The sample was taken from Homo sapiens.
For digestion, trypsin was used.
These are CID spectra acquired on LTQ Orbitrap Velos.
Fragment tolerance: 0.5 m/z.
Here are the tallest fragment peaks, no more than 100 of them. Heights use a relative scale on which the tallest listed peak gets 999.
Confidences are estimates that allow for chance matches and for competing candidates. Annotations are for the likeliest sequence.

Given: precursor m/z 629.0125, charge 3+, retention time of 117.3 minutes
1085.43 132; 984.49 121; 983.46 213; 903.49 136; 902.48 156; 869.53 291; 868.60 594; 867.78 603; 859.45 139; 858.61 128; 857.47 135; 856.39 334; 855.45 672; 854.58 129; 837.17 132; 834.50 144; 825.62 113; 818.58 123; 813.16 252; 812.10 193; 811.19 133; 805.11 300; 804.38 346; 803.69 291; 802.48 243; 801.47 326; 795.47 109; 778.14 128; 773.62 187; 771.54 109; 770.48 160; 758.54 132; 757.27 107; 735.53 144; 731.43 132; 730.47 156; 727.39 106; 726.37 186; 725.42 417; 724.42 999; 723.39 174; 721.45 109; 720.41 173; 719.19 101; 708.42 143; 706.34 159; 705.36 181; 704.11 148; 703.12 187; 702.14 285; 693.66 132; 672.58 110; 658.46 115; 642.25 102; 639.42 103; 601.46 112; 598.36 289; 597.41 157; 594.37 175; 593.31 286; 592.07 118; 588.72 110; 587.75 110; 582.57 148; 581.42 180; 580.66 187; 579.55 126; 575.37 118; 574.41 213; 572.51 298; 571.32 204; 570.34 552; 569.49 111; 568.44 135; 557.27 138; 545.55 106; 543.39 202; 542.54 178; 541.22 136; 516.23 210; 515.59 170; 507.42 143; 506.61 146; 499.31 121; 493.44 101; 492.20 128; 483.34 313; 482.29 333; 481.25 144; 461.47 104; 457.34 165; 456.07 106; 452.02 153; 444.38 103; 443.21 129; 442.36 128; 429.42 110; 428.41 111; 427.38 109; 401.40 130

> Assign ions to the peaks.
y4: 482.29
y6 +LE: 724.42
y7 +M: 855.45
y8 +Q: 983.46
y11²⁺ +C(+57.02)AT: 658.46
y14²⁺ +PVI: 813.16
b5: 457.34
b6 +I: 570.34
b7 +C(+57.02): 730.47
b8 +A: 801.47
b8²⁺: 401.40
b9 +T: 902.48
b16²⁺: 867.78
y5-H2O: 593.31
b6+i: 571.32
y6+i: 725.42
y7+i: 856.39
y8+i: 984.49

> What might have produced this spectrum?
1. AGK(+4.03)PVIC(+57.02)ATQMLESMIK(+4.03) (99%)